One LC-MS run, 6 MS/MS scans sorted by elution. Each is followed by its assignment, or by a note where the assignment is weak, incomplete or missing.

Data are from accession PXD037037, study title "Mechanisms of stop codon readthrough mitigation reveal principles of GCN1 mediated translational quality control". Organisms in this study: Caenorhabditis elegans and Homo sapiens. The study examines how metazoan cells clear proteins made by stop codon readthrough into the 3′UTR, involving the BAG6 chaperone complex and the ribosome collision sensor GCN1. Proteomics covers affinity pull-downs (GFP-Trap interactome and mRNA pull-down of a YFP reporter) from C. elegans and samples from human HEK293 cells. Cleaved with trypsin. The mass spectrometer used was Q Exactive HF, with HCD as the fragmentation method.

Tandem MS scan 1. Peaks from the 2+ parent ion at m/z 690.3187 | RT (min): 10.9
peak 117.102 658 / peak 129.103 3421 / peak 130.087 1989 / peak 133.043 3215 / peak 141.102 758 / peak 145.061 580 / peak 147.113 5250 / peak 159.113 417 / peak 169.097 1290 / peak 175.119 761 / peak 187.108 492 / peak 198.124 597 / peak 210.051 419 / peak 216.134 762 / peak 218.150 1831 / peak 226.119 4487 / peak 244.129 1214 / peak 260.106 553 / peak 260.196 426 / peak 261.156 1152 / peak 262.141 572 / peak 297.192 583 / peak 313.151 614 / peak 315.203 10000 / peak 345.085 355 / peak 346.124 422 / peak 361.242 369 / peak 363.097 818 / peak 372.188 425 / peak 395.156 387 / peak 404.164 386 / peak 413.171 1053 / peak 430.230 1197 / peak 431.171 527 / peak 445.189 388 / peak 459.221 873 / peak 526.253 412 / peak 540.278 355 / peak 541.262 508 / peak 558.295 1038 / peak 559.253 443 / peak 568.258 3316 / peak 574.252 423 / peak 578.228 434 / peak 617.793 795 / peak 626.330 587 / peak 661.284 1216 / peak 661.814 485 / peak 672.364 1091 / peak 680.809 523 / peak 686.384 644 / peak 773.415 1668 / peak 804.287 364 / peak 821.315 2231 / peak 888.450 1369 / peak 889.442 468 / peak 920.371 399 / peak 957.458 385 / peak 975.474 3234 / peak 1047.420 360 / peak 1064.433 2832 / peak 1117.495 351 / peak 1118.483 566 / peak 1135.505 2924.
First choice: GSVC(+57.02)SDSKQDPAK isolated at M+1
Conf.: confident
Could also be: none
Marked peaks:
peak 117.102 658 = unknown / peak 129.103 3421 = y1-H2O / peak 130.087 1989 = y1-NH3 / peak 133.043 3215 = immonium C(cam) / peak 141.102 758 = internal-PA-CO / peak 145.061 580 = b2 / peak 147.113 5250 = y1 / peak 159.113 417 = internal-SV-CO / peak 169.097 1290 = internal-PA / peak 175.119 761 = unknown / peak 187.108 492 = internal-SV / peak 198.124 597 = unknown / peak 210.051 419 = unknown / peak 216.134 762 = a3 / peak 218.150 1831 = y2 / peak 226.119 4487 = b3-H2O / peak 244.129 1214 = b3 / peak 260.106 553 = internal-VC(+57.02) / peak 260.196 426 = unknown / peak 261.156 1152 = unknown / peak 262.141 572 = unknown / peak 297.192 583 = y3-H2O / peak 313.151 614 = unknown / peak 315.203 10000 = y3 / peak 345.085 355 = internal-C(+57.02)SD-H2O / peak 346.124 422 = unknown / peak 361.242 369 = unknown / peak 363.097 818 = internal-C(+57.02)SD / peak 372.188 425 = internal-KQD / peak 395.156 387 = unknown / peak 404.164 386 = b4 / peak 413.171 1053 = unknown / peak 430.230 1197 = y4 / peak 431.171 527 = unknown / peak 445.189 388 = unknown / peak 459.221 873 = internal-DSKQ / peak 526.253 412 = unknown / peak 540.278 355 = y5-H2O / peak 541.262 508 = y5-NH3 / peak 558.295 1038 = unknown / peak 559.253 443 = y10-H2O++ / peak 568.258 3316 = y10++ / peak 574.252 423 = unknown / peak 578.228 434 = unknown / peak 617.793 795 = y11++ / peak 626.330 587 = unknown / peak 661.284 1216 = unknown / peak 661.814 485 = unknown / peak 672.364 1091 = unknown / peak 680.809 523 = prec-H2O++ / peak 686.384 644 = y6 / peak 773.415 1668 = y7 / peak 804.287 364 = unknown / peak 821.315 2231 = unknown / peak 888.450 1369 = y8 / peak 889.442 468 = unknown / peak 920.371 399 = unknown / peak 957.458 385 = y9-H2O / peak 975.474 3234 = y9 / peak 1047.420 360 = unknown / peak 1064.433 2832 = b10 / peak 1117.495 351 = y10-H2O / peak 1118.483 566 = y10-NH3 / peak 1135.505 2924 = y10.

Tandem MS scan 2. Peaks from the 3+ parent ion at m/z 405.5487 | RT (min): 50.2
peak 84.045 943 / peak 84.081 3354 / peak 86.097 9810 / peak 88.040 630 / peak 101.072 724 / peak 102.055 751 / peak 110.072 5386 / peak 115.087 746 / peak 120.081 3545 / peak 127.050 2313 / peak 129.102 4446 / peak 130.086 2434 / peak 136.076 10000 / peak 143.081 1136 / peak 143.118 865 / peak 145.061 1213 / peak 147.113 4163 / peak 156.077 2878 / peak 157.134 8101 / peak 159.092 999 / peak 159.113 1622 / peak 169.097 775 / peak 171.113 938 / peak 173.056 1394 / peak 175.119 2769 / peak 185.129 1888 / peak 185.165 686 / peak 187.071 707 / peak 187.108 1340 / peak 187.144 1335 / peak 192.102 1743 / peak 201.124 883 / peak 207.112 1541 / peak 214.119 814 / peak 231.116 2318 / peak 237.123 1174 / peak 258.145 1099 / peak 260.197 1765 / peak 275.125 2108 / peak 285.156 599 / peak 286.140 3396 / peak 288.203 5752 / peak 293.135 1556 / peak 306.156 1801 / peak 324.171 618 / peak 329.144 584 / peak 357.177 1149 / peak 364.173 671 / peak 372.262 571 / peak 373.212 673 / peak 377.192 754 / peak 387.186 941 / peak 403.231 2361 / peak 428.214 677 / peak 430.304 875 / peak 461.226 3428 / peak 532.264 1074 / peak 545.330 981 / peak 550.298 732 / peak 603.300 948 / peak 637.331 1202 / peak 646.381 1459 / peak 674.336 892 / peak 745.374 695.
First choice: AIAN(+0.98)VAAAAPAHH
Conf.: probable
Could also be: none
Marked peaks:
peak 84.045 943 = unknown / peak 84.081 3354 = unknown / peak 86.097 9810 = immonium L/I / peak 88.040 630 = unknown / peak 101.072 724 = unknown / peak 102.055 751 = unknown / peak 110.072 5386 = immonium H / peak 115.087 746 = unknown / peak 120.081 3545 = unknown / peak 127.050 2313 = unknown / peak 129.102 4446 = unknown / peak 130.086 2434 = unknown / peak 136.076 10000 = unknown / peak 143.081 1136 = unknown / peak 143.118 865 = unknown / peak 145.061 1213 = unknown / peak 147.113 4163 = unknown / peak 156.077 2878 = y1 / peak 157.134 8101 = a2 / peak 159.092 999 = unknown / peak 159.113 1622 = unknown / peak 169.097 775 = unknown / peak 171.113 938 = unknown / peak 173.056 1394 = unknown / peak 175.119 2769 = unknown / peak 185.129 1888 = b2 / peak 185.165 686 = unknown / peak 187.071 707 = unknown / peak 187.108 1340 = unknown / peak 187.144 1335 = unknown / peak 192.102 1743 = unknown / peak 201.124 883 = unknown / peak 207.112 1541 = unknown / peak 214.119 814 = internal-AAA / peak 231.116 2318 = y4++ / peak 237.123 1174 = unknown / peak 258.145 1099 = unknown / peak 260.197 1765 = unknown / peak 275.125 2108 = y2-H2O / peak 285.156 599 = internal-AAAA / peak 286.140 3396 = internal-AN(+0.98)V / peak 288.203 5752 = unknown / peak 293.135 1556 = y2 / peak 306.156 1801 = internal-PAH / peak 324.171 618 = unknown / peak 329.144 584 = unknown / peak 357.177 1149 = internal-AN(+0.98)VA / peak 364.173 671 = y3 / peak 372.262 571 = unknown / peak 373.212 673 = unknown / peak 377.192 754 = internal-APAH / peak 387.186 941 = unknown / peak 403.231 2361 = unknown / peak 428.214 677 = unknown / peak 430.304 875 = unknown / peak 461.226 3428 = y4 / peak 532.264 1074 = y5 / peak 545.330 981 = unknown / peak 550.298 732 = unknown / peak 603.300 948 = y6 / peak 637.331 1202 = unknown / peak 646.381 1459 = unknown / peak 674.336 892 = y7 / peak 745.374 695 = y8.

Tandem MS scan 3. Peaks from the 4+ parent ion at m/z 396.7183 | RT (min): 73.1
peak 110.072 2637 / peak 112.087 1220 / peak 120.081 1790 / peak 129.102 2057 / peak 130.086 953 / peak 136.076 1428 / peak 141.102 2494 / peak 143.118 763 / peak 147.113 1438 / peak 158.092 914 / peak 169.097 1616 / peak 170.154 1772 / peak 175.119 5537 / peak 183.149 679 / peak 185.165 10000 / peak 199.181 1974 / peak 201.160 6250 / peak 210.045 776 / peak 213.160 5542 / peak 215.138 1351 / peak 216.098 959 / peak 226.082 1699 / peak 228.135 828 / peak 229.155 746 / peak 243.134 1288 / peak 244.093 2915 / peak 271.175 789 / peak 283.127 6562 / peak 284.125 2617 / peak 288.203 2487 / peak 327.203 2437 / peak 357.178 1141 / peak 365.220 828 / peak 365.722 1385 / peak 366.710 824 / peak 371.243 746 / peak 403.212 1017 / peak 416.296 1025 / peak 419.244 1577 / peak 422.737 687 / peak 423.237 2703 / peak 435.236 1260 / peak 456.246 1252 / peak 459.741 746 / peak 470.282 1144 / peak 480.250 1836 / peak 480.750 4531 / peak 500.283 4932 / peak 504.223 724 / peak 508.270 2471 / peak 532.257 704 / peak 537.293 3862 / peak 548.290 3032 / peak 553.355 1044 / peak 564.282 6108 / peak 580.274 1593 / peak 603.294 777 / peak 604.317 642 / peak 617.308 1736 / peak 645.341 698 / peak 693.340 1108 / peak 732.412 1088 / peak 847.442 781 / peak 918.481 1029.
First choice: VLNELPADYH(+15.99)LRK
Conf.: possible
Could also be: none
Marked peaks:
peak 110.072 2637 = immonium H / peak 112.087 1220 = immonium R-NH3 / peak 120.081 1790 = unknown / peak 129.102 2057 = y1-H2O / peak 130.086 953 = y1-NH3 / peak 136.076 1428 = immonium Y / peak 141.102 2494 = unknown / peak 143.118 763 = unknown / peak 147.113 1438 = y1 / peak 158.092 914 = unknown / peak 169.097 1616 = unknown / peak 170.154 1772 = unknown / peak 175.119 5537 = unknown / peak 183.149 679 = unknown / peak 185.165 10000 = a2 / peak 199.181 1974 = unknown / peak 201.160 6250 = unknown / peak 210.045 776 = unknown / peak 213.160 5542 = b2 / peak 215.138 1351 = unknown / peak 216.098 959 = unknown / peak 226.082 1699 = unknown / peak 228.135 828 = unknown / peak 229.155 746 = unknown / peak 243.134 1288 = unknown / peak 244.093 2915 = unknown / peak 271.175 789 = unknown / peak 283.127 6562 = unknown / peak 284.125 2617 = internal-PAD / peak 288.203 2487 = unknown / peak 327.203 2437 = b3 / peak 357.178 1141 = internal-LNE / peak 365.220 828 = unknown / peak 365.722 1385 = unknown / peak 366.710 824 = y5++ / peak 371.243 746 = unknown / peak 403.212 1017 = unknown / peak 416.296 1025 = y3 / peak 419.244 1577 = unknown / peak 422.737 687 = unknown / peak 423.237 2703 = unknown / peak 435.236 1260 = unknown / peak 456.246 1252 = b4 / peak 459.741 746 = y7++ / peak 470.282 1144 = unknown / peak 480.250 1836 = unknown / peak 480.750 4531 = unknown / peak 500.283 4932 = unknown / peak 504.223 724 = unknown / peak 508.270 2471 = y8++ / peak 532.257 704 = unknown / peak 537.293 3862 = unknown / peak 548.290 3032 = unknown / peak 553.355 1044 = unknown / peak 564.282 6108 = unknown / peak 580.274 1593 = unknown / peak 603.294 777 = unknown / peak 604.317 642 = unknown / peak 617.308 1736 = unknown / peak 645.341 698 = unknown / peak 693.340 1108 = unknown / peak 732.412 1088 = y5 / peak 847.442 781 = y6 / peak 918.481 1029 = y7.

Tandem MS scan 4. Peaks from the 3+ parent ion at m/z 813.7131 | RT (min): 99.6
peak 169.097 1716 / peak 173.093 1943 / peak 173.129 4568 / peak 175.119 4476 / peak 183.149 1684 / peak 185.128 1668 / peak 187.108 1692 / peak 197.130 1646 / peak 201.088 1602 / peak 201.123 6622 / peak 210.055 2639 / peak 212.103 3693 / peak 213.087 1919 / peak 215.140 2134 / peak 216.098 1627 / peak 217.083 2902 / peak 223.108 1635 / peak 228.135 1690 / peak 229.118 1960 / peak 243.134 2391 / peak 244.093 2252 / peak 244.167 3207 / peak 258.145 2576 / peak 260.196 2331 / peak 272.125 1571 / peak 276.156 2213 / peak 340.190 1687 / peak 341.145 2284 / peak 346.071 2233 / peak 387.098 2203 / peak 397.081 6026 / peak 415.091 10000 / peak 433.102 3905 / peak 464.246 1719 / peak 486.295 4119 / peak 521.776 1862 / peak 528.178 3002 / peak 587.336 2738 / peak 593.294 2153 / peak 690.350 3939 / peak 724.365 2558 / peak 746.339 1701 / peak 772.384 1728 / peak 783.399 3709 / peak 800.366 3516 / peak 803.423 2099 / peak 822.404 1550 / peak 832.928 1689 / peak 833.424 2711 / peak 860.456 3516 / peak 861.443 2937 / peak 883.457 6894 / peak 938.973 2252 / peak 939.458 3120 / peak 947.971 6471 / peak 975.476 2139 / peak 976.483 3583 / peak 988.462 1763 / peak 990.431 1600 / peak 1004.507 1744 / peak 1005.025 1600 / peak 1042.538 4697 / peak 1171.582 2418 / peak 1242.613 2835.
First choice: SPSHLDYPVSESYDGPLETTSR isolated at M+2
Conf.: probable
Could also be: none
Marked peaks:
peak 169.097 1716 = unknown / peak 173.093 1943 = unknown / peak 173.129 4568 = unknown / peak 175.119 4476 = y1 / peak 183.149 1684 = unknown / peak 185.128 1668 = unknown / peak 187.108 1692 = unknown / peak 197.130 1646 = unknown / peak 201.088 1602 = unknown / peak 201.123 6622 = unknown / peak 210.055 2639 = unknown / peak 212.103 3693 = unknown / peak 213.087 1919 = unknown / peak 215.140 2134 = unknown / peak 216.098 1627 = unknown / peak 217.083 2902 = unknown / peak 223.108 1635 = unknown / peak 228.135 1690 = unknown / peak 229.118 1960 = unknown / peak 243.134 2391 = unknown / peak 244.093 2252 = unknown / peak 244.167 3207 = unknown / peak 258.145 2576 = unknown / peak 260.196 2331 = unknown / peak 272.125 1571 = b3 / peak 276.156 2213 = unknown / peak 340.190 1687 = unknown / peak 341.145 2284 = unknown / peak 346.071 2233 = unknown / peak 387.098 2203 = unknown / peak 397.081 6026 = unknown / peak 415.091 10000 = unknown / peak 433.102 3905 = unknown / peak 464.246 1719 = y4 / peak 486.295 4119 = unknown / peak 521.776 1862 = unknown / peak 528.178 3002 = unknown / peak 587.336 2738 = unknown / peak 593.294 2153 = y5 / peak 690.350 3939 = unknown / peak 724.365 2558 = unknown / peak 746.339 1701 = unknown / peak 772.384 1728 = unknown / peak 783.399 3709 = unknown / peak 800.366 3516 = b7 / peak 803.423 2099 = y7 / peak 822.404 1550 = unknown / peak 832.928 1689 = unknown / peak 833.424 2711 = unknown / peak 860.456 3516 = y8 / peak 861.443 2937 = unknown / peak 883.457 6894 = unknown / peak 938.973 2252 = unknown / peak 939.458 3120 = unknown / peak 947.971 6471 = unknown / peak 975.476 2139 = y9 / peak 976.483 3583 = y9 M+1 / peak 988.462 1763 = unknown / peak 990.431 1600 = unknown / peak 1004.507 1744 = unknown / peak 1005.025 1600 = unknown / peak 1042.538 4697 = unknown / peak 1171.582 2418 = unknown / peak 1242.613 2835 = unknown.

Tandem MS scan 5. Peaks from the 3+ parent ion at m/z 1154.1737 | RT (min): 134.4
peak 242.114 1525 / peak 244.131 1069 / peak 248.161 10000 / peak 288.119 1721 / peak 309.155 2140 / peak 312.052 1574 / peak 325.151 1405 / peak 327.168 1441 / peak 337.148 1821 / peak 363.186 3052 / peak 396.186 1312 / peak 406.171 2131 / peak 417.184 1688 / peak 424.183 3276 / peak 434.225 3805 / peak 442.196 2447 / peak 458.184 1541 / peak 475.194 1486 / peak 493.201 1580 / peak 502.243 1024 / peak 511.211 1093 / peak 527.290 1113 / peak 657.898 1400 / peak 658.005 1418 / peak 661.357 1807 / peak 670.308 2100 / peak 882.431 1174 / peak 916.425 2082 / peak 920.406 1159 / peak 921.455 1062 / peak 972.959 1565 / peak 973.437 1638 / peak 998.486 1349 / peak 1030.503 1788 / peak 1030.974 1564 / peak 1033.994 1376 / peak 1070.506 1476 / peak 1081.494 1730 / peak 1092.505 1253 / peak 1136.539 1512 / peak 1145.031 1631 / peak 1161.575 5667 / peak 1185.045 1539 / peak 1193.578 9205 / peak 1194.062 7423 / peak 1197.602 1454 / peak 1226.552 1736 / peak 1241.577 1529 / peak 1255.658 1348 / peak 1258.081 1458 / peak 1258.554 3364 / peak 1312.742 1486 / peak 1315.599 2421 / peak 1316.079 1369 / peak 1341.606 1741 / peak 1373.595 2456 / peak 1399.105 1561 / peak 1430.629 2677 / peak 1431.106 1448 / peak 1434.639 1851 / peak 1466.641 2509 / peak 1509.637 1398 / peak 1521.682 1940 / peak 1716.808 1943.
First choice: EAGPSSADDDEPQTDIDFYVDRDM(+15.99)INIADTK isolated at M+1
Conf.: confident
Could also be: none
Marked peaks:
peak 242.114 1525 = internal-GPS / peak 244.131 1069 = unknown / peak 248.161 10000 = y2 / peak 288.119 1721 = internal-ADT / peak 309.155 2140 = internal-PQT-H2O / peak 312.052 1574 = unknown / peak 325.151 1405 = unknown / peak 327.168 1441 = internal-PQT / peak 337.148 1821 = b4-H2O / peak 363.186 3052 = y3 / peak 396.186 1312 = unknown / peak 406.171 2131 = unknown / peak 417.184 1688 = unknown / peak 424.183 3276 = b5-H2O / peak 434.225 3805 = y4 / peak 442.196 2447 = b5 / peak 458.184 1541 = internal-PSSAD / peak 475.194 1486 = unknown / peak 493.201 1580 = unknown / peak 502.243 1024 = unknown / peak 511.211 1093 = b6-H2O / peak 527.290 1113 = unknown / peak 657.898 1400 = unknown / peak 658.005 1418 = unknown / peak 661.357 1807 = y6 / peak 670.308 2100 = unknown / peak 882.431 1174 = unknown / peak 916.425 2082 = y15++ / peak 920.406 1159 = unknown / peak 921.455 1062 = y8 / peak 972.959 1565 = y16++ / peak 973.437 1638 = unknown / peak 998.486 1349 = y17-CH4SO++ / peak 1030.503 1788 = y17++ / peak 1030.974 1564 = unknown / peak 1033.994 1376 = unknown / peak 1070.506 1476 = unknown / peak 1081.494 1730 = unknown / peak 1092.505 1253 = unknown / peak 1136.539 1512 = y19-NH3++ / peak 1145.031 1631 = y19++ / peak 1161.575 5667 = unknown / peak 1185.045 1539 = y20-NH3++ / peak 1193.578 9205 = y20++ / peak 1194.062 7423 = unknown / peak 1197.602 1454 = unknown / peak 1226.552 1736 = unknown / peak 1241.577 1529 = unknown / peak 1255.658 1348 = unknown / peak 1258.081 1458 = y21++ / peak 1258.554 3364 = unknown / peak 1312.742 1486 = unknown / peak 1315.599 2421 = y22++ / peak 1316.079 1369 = unknown / peak 1341.606 1741 = unknown / peak 1373.595 2456 = unknown / peak 1399.105 1561 = unknown / peak 1430.629 2677 = y24++ / peak 1431.106 1448 = unknown / peak 1434.639 1851 = unknown / peak 1466.641 2509 = unknown / peak 1509.637 1398 = y26++ / peak 1521.682 1940 = unknown / peak 1716.808 1943 = y14.

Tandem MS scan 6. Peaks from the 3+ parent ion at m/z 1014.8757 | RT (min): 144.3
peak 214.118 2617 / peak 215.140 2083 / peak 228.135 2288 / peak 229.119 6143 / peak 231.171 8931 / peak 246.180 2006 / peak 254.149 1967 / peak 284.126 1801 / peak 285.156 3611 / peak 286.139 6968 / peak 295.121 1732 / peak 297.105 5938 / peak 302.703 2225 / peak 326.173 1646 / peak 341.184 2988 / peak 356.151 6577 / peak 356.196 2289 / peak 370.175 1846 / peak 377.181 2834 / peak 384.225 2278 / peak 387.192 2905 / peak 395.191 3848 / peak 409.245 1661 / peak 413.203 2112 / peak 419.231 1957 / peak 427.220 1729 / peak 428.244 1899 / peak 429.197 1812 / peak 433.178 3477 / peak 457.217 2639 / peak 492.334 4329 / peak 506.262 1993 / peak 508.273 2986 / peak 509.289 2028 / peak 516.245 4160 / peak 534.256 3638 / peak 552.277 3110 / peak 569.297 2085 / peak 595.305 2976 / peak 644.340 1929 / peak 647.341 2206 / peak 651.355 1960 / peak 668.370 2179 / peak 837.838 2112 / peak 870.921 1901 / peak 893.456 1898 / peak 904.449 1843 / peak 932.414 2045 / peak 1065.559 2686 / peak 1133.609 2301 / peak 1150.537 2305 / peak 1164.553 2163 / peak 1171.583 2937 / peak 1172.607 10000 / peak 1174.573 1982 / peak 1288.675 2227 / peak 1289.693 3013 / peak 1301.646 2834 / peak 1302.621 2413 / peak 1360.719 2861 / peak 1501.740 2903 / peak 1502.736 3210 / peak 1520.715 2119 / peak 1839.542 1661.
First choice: DIGTFITFGLLVEAAAFAAHYFGIDGILV isolated at M+1
Conf.: probable
Could also be: none
Marked peaks:
peak 214.118 2617 = internal-AAA / peak 215.140 2083 = unknown / peak 228.135 2288 = unknown / peak 229.119 6143 = b2 / peak 231.171 8931 = y2 / peak 246.180 2006 = unknown / peak 254.149 1967 = unknown / peak 284.126 1801 = unknown / peak 285.156 3611 = unknown / peak 286.139 6968 = b3 / peak 295.121 1732 = unknown / peak 297.105 5938 = unknown / peak 302.703 2225 = unknown / peak 326.173 1646 = unknown / peak 341.184 2988 = unknown / peak 356.151 6577 = unknown / peak 356.196 2289 = unknown / peak 370.175 1846 = unknown / peak 377.181 2834 = unknown / peak 384.225 2278 = unknown / peak 387.192 2905 = b4 / peak 395.191 3848 = unknown / peak 409.245 1661 = unknown / peak 413.203 2112 = unknown / peak 419.231 1957 = internal-IGTF / peak 427.220 1729 = unknown / peak 428.244 1899 = unknown / peak 429.197 1812 = unknown / peak 433.178 3477 = unknown / peak 457.217 2639 = unknown / peak 492.334 4329 = unknown / peak 506.262 1993 = a5 / peak 508.273 2986 = unknown / peak 509.289 2028 = unknown / peak 516.245 4160 = b5-H2O / peak 534.256 3638 = b5 / peak 552.277 3110 = unknown / peak 569.297 2085 = unknown / peak 595.305 2976 = unknown / peak 644.340 1929 = unknown / peak 647.341 2206 = b6 / peak 651.355 1960 = unknown / peak 668.370 2179 = unknown / peak 837.838 2112 = unknown / peak 870.921 1901 = unknown / peak 893.456 1898 = unknown / peak 904.449 1843 = unknown / peak 932.414 2045 = unknown / peak 1065.559 2686 = b10 / peak 1133.609 2301 = y10 / peak 1150.537 2305 = unknown / peak 1164.553 2163 = unknown / peak 1171.583 2937 = unknown / peak 1172.607 10000 = unknown / peak 1174.573 1982 = unknown / peak 1288.675 2227 = unknown / peak 1289.693 3013 = unknown / peak 1301.646 2834 = unknown / peak 1302.621 2413 = unknown / peak 1360.719 2861 = unknown / peak 1501.740 2903 = unknown / peak 1502.736 3210 = unknown / peak 1520.715 2119 = unknown / peak 1839.542 1661 = unknown.